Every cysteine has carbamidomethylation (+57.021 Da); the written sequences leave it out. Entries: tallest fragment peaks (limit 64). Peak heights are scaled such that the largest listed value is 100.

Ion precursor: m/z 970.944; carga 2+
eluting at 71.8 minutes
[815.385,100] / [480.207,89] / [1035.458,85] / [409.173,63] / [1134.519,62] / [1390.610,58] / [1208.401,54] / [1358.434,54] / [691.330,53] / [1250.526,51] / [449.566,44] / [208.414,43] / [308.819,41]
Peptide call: [-17.0265]-QAEPAAQQVSQEAQEESK
Est. probability: 90%
Mods: cyclisation to pyroglutamate on the N-terminus; Chemical formula: C79H125N23O34; Explained intensity: 57%; Protein match: Dihydrolipoyllysine-residue succinyltransferase component of 2-oxoglutarate dehydrogenase complex (BATR1942_08350, A0ABM5LXY8); Protein positions: 102-119
Interpreted peaks:
409.173,b(4)+
480.207,b(5)+
691.330,y(6)+
815.385,y(15)++
1035.458,y(9)+
1134.519,y(10)+

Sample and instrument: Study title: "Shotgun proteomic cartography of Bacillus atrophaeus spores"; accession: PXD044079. The origin of the sample is Bacillus atrophaeus ATCC 9372. Sample details: strain: ATCC 9372; material: spores; extract: SDS-PAGE single band, trypsin digest. Digest: trypsin. Measured on Q Exactive HF.